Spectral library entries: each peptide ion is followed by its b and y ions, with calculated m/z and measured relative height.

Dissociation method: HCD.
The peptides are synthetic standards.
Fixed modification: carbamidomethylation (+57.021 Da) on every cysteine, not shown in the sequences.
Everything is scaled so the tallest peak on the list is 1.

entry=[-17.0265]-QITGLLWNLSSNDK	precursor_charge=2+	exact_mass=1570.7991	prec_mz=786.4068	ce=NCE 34
MZ,abundance,ion
147.113,0.04,y1
225.123,0.03,b2
262.140,0.07,y2
326.171,0.13,b3
376.183,0.11,y3
383.193,1.00,b4
463.215,0.23,y4
496.277,0.46,b5
550.247,0.40,y5
609.361,0.09,b6
663.331,0.19,y6
777.374,0.43,y7
795.440,0.07,b7
963.453,0.61,y8
1022.567,0.03,b9
1076.537,0.36,y9
1189.621,0.02,y10
1246.643,0.02,y11
//

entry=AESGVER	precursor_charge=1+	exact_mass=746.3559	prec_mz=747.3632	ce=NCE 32
MZ,abundance,ion
175.119,0.69,y1
201.087,0.08,b2
288.119,0.06,b3
304.162,0.05,y2
345.140,0.19,b4
444.209,0.11,b5
460.251,0.06,y4
547.283,1.00,y5
//

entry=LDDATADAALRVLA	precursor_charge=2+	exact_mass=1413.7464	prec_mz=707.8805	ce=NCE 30
MZ,abundance,ion
203.139,0.21,y2
229.118,0.40,b2
302.207,0.04,y3
344.145,0.74,b3
415.182,0.29,b4
458.309,0.33,y4
516.230,0.14,b5
557.280,0.39,b11^2
571.393,0.26,y5
587.267,0.09,b6
606.815,0.11,b12^2
642.430,0.43,y6
702.294,0.04,b7
713.467,0.60,y7
828.494,0.97,y8
844.368,0.03,b9
899.531,1.00,y9
1000.579,0.81,y10
1071.616,0.17,y11
1113.553,0.14,b11
1186.643,0.28,y12
1212.622,0.21,b12
1301.670,0.12,y13
//